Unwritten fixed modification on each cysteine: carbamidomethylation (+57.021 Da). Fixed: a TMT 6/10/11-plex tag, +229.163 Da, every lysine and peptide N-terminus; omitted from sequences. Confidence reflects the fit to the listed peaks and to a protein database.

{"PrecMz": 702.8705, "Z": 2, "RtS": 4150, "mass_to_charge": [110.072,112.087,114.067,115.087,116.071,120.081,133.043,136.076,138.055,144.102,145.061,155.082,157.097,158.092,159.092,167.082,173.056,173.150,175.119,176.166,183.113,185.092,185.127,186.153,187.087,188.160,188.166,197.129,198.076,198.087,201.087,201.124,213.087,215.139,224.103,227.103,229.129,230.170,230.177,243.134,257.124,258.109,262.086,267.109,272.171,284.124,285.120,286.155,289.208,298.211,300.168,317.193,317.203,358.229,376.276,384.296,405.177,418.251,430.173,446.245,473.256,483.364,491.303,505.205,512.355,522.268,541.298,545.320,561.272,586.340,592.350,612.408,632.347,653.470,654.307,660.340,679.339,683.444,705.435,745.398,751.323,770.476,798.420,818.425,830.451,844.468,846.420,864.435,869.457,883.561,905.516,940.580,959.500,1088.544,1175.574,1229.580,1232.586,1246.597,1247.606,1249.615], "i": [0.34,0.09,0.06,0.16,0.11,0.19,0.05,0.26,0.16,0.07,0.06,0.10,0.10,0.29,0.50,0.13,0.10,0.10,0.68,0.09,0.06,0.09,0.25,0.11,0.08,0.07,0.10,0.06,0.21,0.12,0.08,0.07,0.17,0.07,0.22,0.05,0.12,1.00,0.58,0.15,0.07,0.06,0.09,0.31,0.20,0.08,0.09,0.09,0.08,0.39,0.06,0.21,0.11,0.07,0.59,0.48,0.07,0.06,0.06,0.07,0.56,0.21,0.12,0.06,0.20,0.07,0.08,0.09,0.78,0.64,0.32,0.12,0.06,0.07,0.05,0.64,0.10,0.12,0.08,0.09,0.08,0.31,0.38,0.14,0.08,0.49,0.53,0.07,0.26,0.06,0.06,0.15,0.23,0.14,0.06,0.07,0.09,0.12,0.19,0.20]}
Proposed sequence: SEDVWLEAAR (prob. 0.99)
Mass error: +1.2 ppm
Backbone bonds with an ion: 8 of 9
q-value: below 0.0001
Protein: Pre-mRNA-processing factor 6 (PRPF6, O94906)
Residues: 342-351
Taxon: Homo sapiens
Fragment annotation: 230.17: cleaved tag; 561.27: b3; 175.12: y1; 660.34: b4; 846.42: b5; 159.09: Imm-W; 844.47: y7; 158.09: y1-NH3; 959.50: b6; 317.19: y3; 818.43: a5; 1088.54: b7; 229.13: y2-NH3; 317.20: b1; 745.40: y6; 112.09: Imm-R-NH3; 289.21: a1; 446.25: b2; 632.35: a4; 418.25: a2; 300.17: y3-NH3

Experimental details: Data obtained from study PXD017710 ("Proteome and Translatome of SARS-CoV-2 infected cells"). Organism(s): Homo sapiens. Recorded for this sample: run type: fraction series; material: cells; fraction: 2. Proteins were cut into peptides with trypsin. Peptides were fragmented with HCD and the spectra were recorded on Q Exactive HF.